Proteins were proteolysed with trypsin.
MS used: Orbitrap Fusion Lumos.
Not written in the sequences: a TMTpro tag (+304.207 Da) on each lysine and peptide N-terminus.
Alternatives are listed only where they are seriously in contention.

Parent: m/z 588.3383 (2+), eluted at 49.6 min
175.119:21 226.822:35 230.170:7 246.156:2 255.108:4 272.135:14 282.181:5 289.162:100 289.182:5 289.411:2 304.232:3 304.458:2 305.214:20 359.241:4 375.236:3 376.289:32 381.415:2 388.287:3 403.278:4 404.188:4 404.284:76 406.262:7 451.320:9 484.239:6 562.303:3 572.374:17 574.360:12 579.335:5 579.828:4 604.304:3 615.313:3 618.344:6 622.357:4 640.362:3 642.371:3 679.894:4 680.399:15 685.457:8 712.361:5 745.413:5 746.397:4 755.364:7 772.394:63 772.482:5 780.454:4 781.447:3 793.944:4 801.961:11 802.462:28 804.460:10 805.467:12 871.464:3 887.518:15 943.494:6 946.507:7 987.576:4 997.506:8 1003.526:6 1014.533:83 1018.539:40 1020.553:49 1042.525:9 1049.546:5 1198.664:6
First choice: VPALSDNR
Chance of being right: 99%
Mods: only the fixed ones
Formula: C44[13C]7H87N13[15N]2O16
Calculated mass: 1174.6631 Da
Precursor error: -0.9 ppm
Matched intensity: 47%
Backbone bonds with an ion: 6 of 7
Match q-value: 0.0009
Observed mass: 1174.662 Da
Order taken from the database: P2-A3
Fragment ions: y1 (175.119), y2-NH3 (272.135), int. PAL (282.181), y2 (289.162), whole tag (305.214), a1 (376.289), y3 (404.188), b1 (404.284), int. PALSD (484.239), b3 (572.374), precursor-H2O^2+ (579.335), precursor-NH3^2+ (579.828), y5 (604.304), b4 (685.457), y7-NH3 (755.364), y7 (772.394), b5 (772.482), b6 (887.518)